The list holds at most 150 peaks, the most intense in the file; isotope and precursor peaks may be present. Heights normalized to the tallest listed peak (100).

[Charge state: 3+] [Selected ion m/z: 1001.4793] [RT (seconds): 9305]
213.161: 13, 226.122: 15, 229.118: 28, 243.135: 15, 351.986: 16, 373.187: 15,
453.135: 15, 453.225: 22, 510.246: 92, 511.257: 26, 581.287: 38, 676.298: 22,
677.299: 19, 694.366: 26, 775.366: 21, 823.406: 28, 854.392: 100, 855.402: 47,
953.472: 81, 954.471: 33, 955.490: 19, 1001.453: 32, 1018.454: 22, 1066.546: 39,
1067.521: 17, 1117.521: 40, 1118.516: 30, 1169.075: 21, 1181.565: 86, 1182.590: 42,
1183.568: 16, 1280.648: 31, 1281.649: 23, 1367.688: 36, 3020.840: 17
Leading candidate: VEFDNAVDQVLEEFSVDIVC[Carbamidomethyl]LAGFMR
Match confidence: confident
Alternative assignments: none in contention
Modifications: carbamidomethylation on C20 | Molecular formula: C133H204N32O43S2 | Monoisotopic mass: 3001.4201 Da | Intensity explained: 77% | Bond coverage: 15 of 25 | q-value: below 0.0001 | Observed mass: 3001.416 Da
Fragment ions:
854.392 y7
510.246 y4
1181.565 y10
953.472 y8
855.402 y7 M+1
1117.521 b10
1066.546 y9
581.287 y5
1367.688 y12
954.471 y8 M+1
1280.648 y11
1118.516 b10 M+1
229.118 b2
694.366 y6
1281.649 y11 M+1
453.225 y3
676.298 b6
1018.454 b9
775.366 b7
677.299 b6 M+1
373.187 int. IVC[Carbamidomethyl]
243.135 int. LE
213.161 int. VL

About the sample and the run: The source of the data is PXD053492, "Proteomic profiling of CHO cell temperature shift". Origin (species): Cricetulus griseus. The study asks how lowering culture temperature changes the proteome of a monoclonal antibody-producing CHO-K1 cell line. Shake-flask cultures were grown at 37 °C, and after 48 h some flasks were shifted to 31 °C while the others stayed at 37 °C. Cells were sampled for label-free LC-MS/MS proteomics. Experimental condition: strain: CHO-K1 (monoclonal antibody producing); material: cells; medium: SFM-II; treatment: temperature shift to 31 °C. Enzyme: trypsin. The fragmentation method was HCD, and the measurements were made on Orbitrap Eclipse.